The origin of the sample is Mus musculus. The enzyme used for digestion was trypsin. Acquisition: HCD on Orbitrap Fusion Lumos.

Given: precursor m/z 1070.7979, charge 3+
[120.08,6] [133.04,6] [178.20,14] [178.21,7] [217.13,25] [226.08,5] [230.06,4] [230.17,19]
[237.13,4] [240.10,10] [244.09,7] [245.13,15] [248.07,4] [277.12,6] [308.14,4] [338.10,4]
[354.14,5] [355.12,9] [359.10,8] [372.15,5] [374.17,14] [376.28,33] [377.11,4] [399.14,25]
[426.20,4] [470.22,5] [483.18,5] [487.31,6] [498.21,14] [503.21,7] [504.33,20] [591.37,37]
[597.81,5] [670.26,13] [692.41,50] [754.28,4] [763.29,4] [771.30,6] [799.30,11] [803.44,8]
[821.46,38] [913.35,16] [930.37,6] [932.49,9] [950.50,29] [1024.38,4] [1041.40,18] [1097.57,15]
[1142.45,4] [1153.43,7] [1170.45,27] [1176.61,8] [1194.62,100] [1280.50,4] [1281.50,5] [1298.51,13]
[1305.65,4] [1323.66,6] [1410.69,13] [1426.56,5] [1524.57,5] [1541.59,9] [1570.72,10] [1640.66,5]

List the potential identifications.
* TC(cam)HVGDENQEQQDVC(cam)SEPFEETSQK(tmt) - 99%

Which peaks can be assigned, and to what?
120.08,Imm-F
133.04,Imm-C(cam)
217.13,int PF-CO
226.08,int EN-H2O
230.06,int C(cam)S-H2O
230.17,whole tag
237.13,int HV
244.09,int EN
245.13,int PF
248.07,int C(cam)S
277.12,int FE
354.14,int ENQ-H2O
359.10,int C(cam)SE-H2O
372.15,int ENQ
374.17,int EPF
376.28,y1
377.11,int C(cam)SE
399.14,b3
470.22,a4
487.31,y2-NH3
498.21,b4
503.21,int EPFE
504.33,y2
591.37,y3
597.81,y8^2
670.26,b6
692.41,y4
771.30,b13^2
799.30,b7
803.44,y5-H2O
821.46,y5
913.35,b8
932.49,y6-H2O
950.50,y6
1024.38,b9-NH3
1041.40,b9
1097.57,y7
1142.45,a10
1153.43,b10-NH3
1170.45,b10
1176.61,y8-H2O
1194.62,y8
1280.50,b11-H2O
1281.50,b11-H2O+i
1298.51,b11
1305.65,y9-H2O
1323.66,y9
1410.69,y10
1426.56,b12
1524.57,b13-NH3
1541.59,b13
1570.72,y11
1640.66,b14